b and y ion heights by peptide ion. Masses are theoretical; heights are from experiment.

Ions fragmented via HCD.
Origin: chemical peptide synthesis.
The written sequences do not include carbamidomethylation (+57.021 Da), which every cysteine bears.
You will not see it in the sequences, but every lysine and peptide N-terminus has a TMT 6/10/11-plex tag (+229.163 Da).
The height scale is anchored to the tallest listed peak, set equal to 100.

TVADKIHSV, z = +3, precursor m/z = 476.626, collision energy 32
add_peak(118.086, 1) y1
add_peak(205.118, 8) y2
add_peak(331.218, 1) b1
add_peak(342.177, 8) y3
add_peak(406.763, 1) y5++
add_peak(430.286, 3) b2
add_peak(487.308, 47) b5++
add_peak(501.323, 2) b3
add_peak(543.850, 100) b6++
add_peak(612.379, 12) b7++
add_peak(616.350, 7) b4

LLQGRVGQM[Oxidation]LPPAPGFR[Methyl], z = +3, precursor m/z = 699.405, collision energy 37
add_peak(189.135, 55) y1
add_peak(245.642, 3) y4++
add_peak(329.687, 8) y6++
add_peak(336.203, 1) y2
add_peak(343.254, 31) b1
add_peak(378.214, 53) y7++
add_peak(393.224, 1) y3
add_peak(399.263, 16) b5++
add_peak(448.798, 1) b6++
add_peak(456.338, 14) b2
add_peak(477.308, 5) b7++
add_peak(490.277, 20) y4
add_peak(541.338, 20) b8++
add_peak(561.314, 5) y5
add_peak(584.397, 13) b3
add_peak(614.855, 25) b9++
add_peak(641.418, 3) b4
add_peak(658.367, 39) y6
add_peak(671.397, 29) b10++
add_peak(719.924, 9) b11++
add_peak(755.420, 100) y7
add_peak(756.909, 2) y14++
add_peak(768.450, 3) b12++
add_peak(803.969, 20) b13++
add_peak(820.938, 2) y15++
add_peak(868.504, 12) y8
add_peak(877.480, 7) y16++
add_peak(881.006, 5) b15++
add_peak(954.540, 4) b16++
add_peak(1081.668, 1) b8
add_peak(1341.787, 2) b10

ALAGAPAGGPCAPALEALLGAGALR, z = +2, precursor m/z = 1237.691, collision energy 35
add_peak(175.119, 9) y1
add_peak(288.203, 2) y2
add_peak(301.207, 31) b1
add_peak(359.240, 1) y3
add_peak(414.291, 38) b2
add_peak(416.262, 5) y4
add_peak(485.328, 37) b3
add_peak(487.299, 3) y5
add_peak(542.350, 64) b4
add_peak(544.320, 14) y6
add_peak(613.387, 100) b5
add_peak(657.404, 9) y7
add_peak(710.440, 4) b6
add_peak(770.488, 5) y8
add_peak(781.477, 16) b7
add_peak(790.435, 2) y16++
add_peak(838.498, 12) b8
add_peak(841.525, 21) y9
add_peak(895.520, 16) b9
add_peak(931.501, 14) y20++
add_peak(967.020, 2) y21++
add_peak(970.568, 8) y10
add_peak(1083.652, 6) y11
add_peak(1152.603, 7) b11
add_peak(1154.689, 4) y12
add_peak(1223.640, 17) b12
add_peak(1251.742, 52) y13
add_peak(1322.779, 10) y14
add_peak(1391.730, 3) b14
add_peak(1482.810, 3) y15
add_peak(1504.814, 2) b15
add_peak(1579.862, 20) y16
add_peak(1633.857, 3) b16
add_peak(1636.884, 13) y17
add_peak(1693.905, 19) y18
add_peak(1704.894, 2) b17
add_peak(1764.943, 7) y19
add_peak(1817.978, 2) b18
add_peak(1861.995, 72) y20
add_peak(1931.062, 2) b19
add_peak(1933.032, 6) y21
add_peak(1990.054, 16) y22

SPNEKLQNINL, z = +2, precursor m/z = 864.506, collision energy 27
add_peak(246.145, 3) y2
add_peak(317.202, 28) b1
add_peak(359.229, 1) y3
add_peak(473.272, 1) y4
add_peak(507.803, 5) b5++
add_peak(528.298, 2) b3
add_peak(564.345, 9) b6++
add_peak(601.330, 2) y5
add_peak(628.374, 22) b7++
add_peak(657.341, 8) b4
add_peak(685.396, 42) b8++
add_peak(706.409, 15) y10++
add_peak(714.414, 1) y6
add_peak(741.938, 100) b9++
add_peak(798.959, 67) b10++
add_peak(1014.598, 2) b5
add_peak(1071.672, 5) y7
add_peak(1127.682, 3) b6
add_peak(1255.741, 3) b7
add_peak(1369.784, 1) b8
add_peak(1411.811, 11) y10

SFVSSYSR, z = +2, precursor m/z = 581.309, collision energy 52
add_peak(175.119, 100) y1
add_peak(262.151, 11) y2
add_peak(317.202, 55) b1
add_peak(425.214, 6) y3
add_peak(464.271, 68) b2
add_peak(512.246, 3) y4
add_peak(563.339, 26) b3
add_peak(599.278, 5) y5
add_peak(650.371, 17) b4
add_peak(698.347, 2) y6
add_peak(737.403, 3) b5

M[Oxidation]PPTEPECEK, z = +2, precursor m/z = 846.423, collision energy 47
add_peak(376.276, 89) y1
add_peak(377.206, 49) b1
add_peak(446.226, 10) y5++
add_peak(474.258, 3) b2
add_peak(505.318, 31) y2
add_peak(658.324, 4) y9++
add_peak(665.349, 57) y3
add_peak(794.392, 17) y4
add_peak(801.401, 2) b5
add_peak(891.444, 100) y5
add_peak(1020.487, 8) y6
add_peak(1121.535, 8) y7
add_peak(1218.587, 10) y8
add_peak(1315.640, 7) y9